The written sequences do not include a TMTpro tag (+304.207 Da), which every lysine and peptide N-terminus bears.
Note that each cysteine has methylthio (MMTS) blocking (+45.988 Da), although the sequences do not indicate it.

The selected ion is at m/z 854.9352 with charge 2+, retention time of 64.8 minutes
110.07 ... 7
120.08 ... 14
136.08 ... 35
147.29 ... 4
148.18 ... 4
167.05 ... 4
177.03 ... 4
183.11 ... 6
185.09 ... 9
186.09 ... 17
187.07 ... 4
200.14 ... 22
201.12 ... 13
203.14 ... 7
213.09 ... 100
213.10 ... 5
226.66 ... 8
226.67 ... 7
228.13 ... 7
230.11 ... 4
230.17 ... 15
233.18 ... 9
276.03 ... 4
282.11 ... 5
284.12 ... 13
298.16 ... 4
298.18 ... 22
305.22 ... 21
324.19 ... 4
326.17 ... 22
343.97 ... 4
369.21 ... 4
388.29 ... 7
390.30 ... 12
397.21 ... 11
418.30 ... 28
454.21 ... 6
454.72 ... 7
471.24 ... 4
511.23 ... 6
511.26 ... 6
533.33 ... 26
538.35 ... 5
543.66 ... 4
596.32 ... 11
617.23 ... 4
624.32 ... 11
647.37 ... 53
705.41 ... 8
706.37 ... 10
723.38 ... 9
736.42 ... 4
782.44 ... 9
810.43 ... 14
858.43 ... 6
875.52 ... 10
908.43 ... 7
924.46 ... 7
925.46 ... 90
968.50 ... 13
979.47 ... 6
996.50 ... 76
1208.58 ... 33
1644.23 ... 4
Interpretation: LDNYDAPDIANIA [99%]
PTMs: only the fixed ones | Chemical formula: C69[13C]7H118N16[15N]2O26 | Error: -4.8 ppm | Share of listed intensity explained: 70% | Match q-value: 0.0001 | Protein: Clathrin heavy chain 1 (CLTC, Q00610) | Protein positions: 1047-1059 | Precursor neutral mass: 1707.856 Da
Peaks accounted for:
110.07 ... 7 ?
120.08 ... 14 ?
136.08 ... 35 imm. Y
147.29 ... 4 ?
148.18 ... 4 ?
167.05 ... 4 ?
177.03 ... 4 ?
183.11 ... 6 ?
185.09 ... 9 int PD-CO
186.09 ... 17 int AN
187.07 ... 4 int DA
200.14 ... 22 int NI-CO
201.12 ... 13 ?
203.14 ... 7 y2
213.09 ... 100 int PD
213.10 ... 5 ?
226.66 ... 8 ?
226.67 ... 7 ?
228.13 ... 7 int NI
230.11 ... 4 ?
230.17 ... 15 ?
233.18 ... 9 ?
276.03 ... 4 ?
282.11 ... 5 ?
284.12 ... 13 int DAP
298.16 ... 4 ?
298.18 ... 22 ?
305.22 ... 21 whole tag
324.19 ... 4 ?
326.17 ... 22 int PDI
343.97 ... 4 ?
369.21 ... 4 ?
388.29 ... 7 ?
390.30 ... 12 a1
397.21 ... 11 int APDI
418.30 ... 28 b1
454.21 ... 6 ?
454.72 ... 7 ?
471.24 ... 4 ?
511.23 ... 6 ?
511.26 ... 6 int PDIAN
533.33 ... 26 b2
538.35 ... 5 ?
543.66 ... 4 ?
596.32 ... 11 ?
617.23 ... 4 ?
624.32 ... 11 ?
647.37 ... 53 b3
705.41 ... 8 ?
706.37 ... 10 ?
723.38 ... 9 ?
736.42 ... 4 ?
782.44 ... 9 a4
810.43 ... 14 b4
858.43 ... 6 ?
875.52 ... 10 ?
908.43 ... 7 b5-NH3
924.46 ... 7 ?
925.46 ... 90 b5
968.50 ... 13 a6
979.47 ... 6 b6-NH3
996.50 ... 76 b6
1208.58 ... 33 b8
1644.23 ... 4 ?

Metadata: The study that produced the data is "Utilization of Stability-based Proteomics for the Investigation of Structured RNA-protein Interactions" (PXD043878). Species: Homo sapiens. Digestion enzyme: trypsin. MS/MS on Orbitrap Exploris 480, fragmentation by HCD.